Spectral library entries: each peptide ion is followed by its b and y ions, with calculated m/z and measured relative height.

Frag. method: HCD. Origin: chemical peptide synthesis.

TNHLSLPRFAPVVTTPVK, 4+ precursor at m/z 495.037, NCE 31
147.113,12% y1 / 216.098,3% b2 / 246.181,5% y2 / 343.234,52% y3
353.157,18% b3 / 356.198,2% b9^3 / 379.877,2% b10^3 / 444.282,14% y4
460.259,3% b8^2 / 466.241,10% b4 / 533.793,10% b9^2 / 545.329,37% y5
553.273,5% b5 / 569.312,100% b10^2 / 617.838,17% b11^2 / 644.398,24% y6
656.393,4% y12^2 / 666.357,3% b6 / 667.372,27% b12^2 / 716.907,2% b13^2
743.466,2% y7 / 840.519,4% y8 / 1137.616,4% b10

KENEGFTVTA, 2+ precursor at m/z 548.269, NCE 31
191.103,100% y2 / 258.145,2% b2 / 290.171,2% y3 / 372.188,3% b3
403.688,8% b7^2 / 501.230,6% b4 / 503.746,15% b9^2 / 558.252,7% b5
705.320,24% b6 / 806.368,46% b7 / 905.436,55% b8 / 1006.484,3% b9

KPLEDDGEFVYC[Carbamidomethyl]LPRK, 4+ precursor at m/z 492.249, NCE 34
147.113,14% y1 / 226.155,16% b2 / 292.158,2% b5^2 / 303.214,2% y2
312.509,1% y7^3 / 337.194,18% y5^2 / 339.239,19% b3 / 349.671,2% b6^2
361.532,3% y8^3 / 400.267,47% y3 / 418.726,100% y6^2 / 468.260,55% y7^2
513.351,39% y4 / 541.794,42% y8^2 / 583.309,21% b5 / 634.826,6% y10^2
673.381,77% y5 / 698.336,17% b6 / 755.357,34% b7 / 836.445,81% y6
884.400,25% b8 / 935.513,13% y7 / 1031.468,3% b9 / 1082.582,1% y8

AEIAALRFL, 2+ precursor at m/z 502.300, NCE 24
132.102,4% y1 / 201.087,59% b2 / 279.170,7% y2 / 314.171,31% b3
363.219,3% b7^2 / 385.208,14% b4 / 402.261,30% y7^2 / 435.271,12% y3
436.753,2% b8^2 / 456.245,8% b5 / 548.355,27% y4 / 569.329,1% b6
619.393,60% y5 / 690.430,100% y6 / 725.430,10% b7 / 803.514,54% y7
872.499,5% b8

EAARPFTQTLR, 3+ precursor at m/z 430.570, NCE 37
175.119,100% y1 / 288.203,25% y2 / 383.216,2% y6^2 / 389.251,58% y3
431.743,2% y7^2 / 509.793,2% y8^2 / 517.309,47% y4 / 545.312,17% y9^2
580.830,12% y10^2 / 618.357,25% y5 / 765.425,8% y6 / 862.478,18% y7

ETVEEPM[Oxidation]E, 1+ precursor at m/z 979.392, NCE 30
231.098,4% b2 / 295.096,14% y2 / 330.166,2% b3 / 392.149,100% y3
459.209,3% b4 / 521.191,2% y4 / 588.251,1% b5

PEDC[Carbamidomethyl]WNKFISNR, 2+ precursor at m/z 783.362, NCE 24
175.119,7% y1 / 227.103,7% b2 / 289.162,5% y2 / 342.130,18% b3
376.194,39% y3 / 489.278,22% y4 / 502.160,12% b4 / 612.801,50% y9^2
636.346,39% y5 / 670.314,100% y10^2 / 688.240,9% b5 / 734.836,27% y11^2
764.441,14% y6 / 802.282,12% b6 / 878.484,24% y7 / 930.377,20% b7
1064.564,15% y8 / 1077.446,11% b8 / 1190.530,19% b9 / 1224.594,10% y9
1339.621,7% y10 / 1391.605,2% b11

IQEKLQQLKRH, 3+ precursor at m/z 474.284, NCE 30
156.077,28% y1 / 242.150,21% b2 / 312.178,9% y2 / 440.273,11% y3
461.783,12% y7^2 / 525.830,26% y8^2 / 553.357,9% y4 / 590.352,100% y9^2
654.381,65% y10^2 / 681.415,5% y5 / 809.474,7% y6 / 922.558,4% y7

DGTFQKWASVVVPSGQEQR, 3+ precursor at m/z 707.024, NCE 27
175.119,1% y1 / 274.103,1% b3 / 303.178,2% y2 / 401.196,50% y7^2
450.730,8% y8^2 / 467.725,2% b8^2 / 511.241,6% b9^2 / 549.230,2% b5
560.279,1% y4 / 560.775,10% b10^2 / 610.309,12% b11^2 / 617.300,4% y5
659.843,1% b12^2 / 677.325,2% b6 / 704.332,6% y6 / 801.385,100% y7
863.405,2% b7 / 900.453,12% y8 / 934.442,3% b8 / 999.522,5% y9
1021.474,6% b9 / 1120.542,14% b10 / 1219.611,9% b11 / 1318.679,4% b12

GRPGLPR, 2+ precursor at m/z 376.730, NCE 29
175.119,13% y1 / 214.130,30% b2 / 270.169,46% y5^2 / 272.172,7% y2
289.674,2% b6^2 / 348.219,2% y6^2 / 368.204,4% b4 / 385.256,2% y3
442.277,11% y4 / 481.288,30% b5 / 539.330,100% y5 / 578.341,4% b6

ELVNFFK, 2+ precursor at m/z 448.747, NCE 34
147.113,47% y1 / 243.134,12% b2 / 294.181,100% y2 / 327.684,2% y5^2
441.250,51% y3 / 555.293,92% y4 / 654.361,58% y5 / 767.445,3% y6